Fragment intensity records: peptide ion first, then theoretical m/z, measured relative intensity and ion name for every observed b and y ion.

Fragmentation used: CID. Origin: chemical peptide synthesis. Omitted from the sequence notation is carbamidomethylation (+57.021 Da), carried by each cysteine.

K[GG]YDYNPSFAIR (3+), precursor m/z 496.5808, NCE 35
175.12 1 y1
253.66 5 y4^2
288.20 8 y2
342.65 1 b4^2
345.70 100 y6^2
359.24 28 y3
399.67 38 b5^2
402.72 7 y7^2
406.21 7 b2
448.20 10 b6^2
506.31 74 y4
521.24 8 b3
541.77 3 y9^2
565.25 10 b8^2
593.34 16 y5
600.77 9 b9^2
657.31 3 b10^2
684.30 17 b4
690.39 32 y6
798.34 52 b5
982.43 2 b7

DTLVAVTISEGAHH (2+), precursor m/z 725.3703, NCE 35
293.14 2 y2
330.17 14 b3
364.17 2 y3
421.19 14 y4
429.23 15 b4
500.27 28 b5
511.26 4 y10^2
550.24 17 y5
560.79 16 y11^2
599.34 26 b6
617.33 14 y12^2
637.27 72 y6
647.84 2 b13^2
667.86 7 y13^2
700.39 13 b7
750.35 33 y7
813.47 6 b8
851.40 100 y8
900.50 6 b9
950.47 53 y9
1021.51 81 y10
1086.57 2 b11
1120.57 11 y11
1157.60 3 b12
1294.66 13 b13

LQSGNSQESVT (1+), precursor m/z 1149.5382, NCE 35
500.25 2 b5
587.28 2 b6
715.34 5 b7
764.34 1 y7
844.38 20 b8
908.40 24 y9
931.41 10 b9
1030.48 100 b10
1036.45 2 y10

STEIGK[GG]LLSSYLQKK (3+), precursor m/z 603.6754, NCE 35
189.09 3 b2
318.13 4 b3
403.27 2 y3
427.24 2 y7^2
431.21 2 b4
483.78 3 y8^2
516.35 3 y4
522.29 3 b9^2
540.33 4 y9^2
565.81 11 b10^2
661.40 5 y10^2
679.41 1 y5
689.91 61 y11^2
730.37 1 b6
746.45 29 y12^2
766.45 2 y6
767.91 1 b13^2
810.97 100 y13^2
843.46 1 b7
853.48 5 y7
861.49 3 y14^2
966.56 1 y8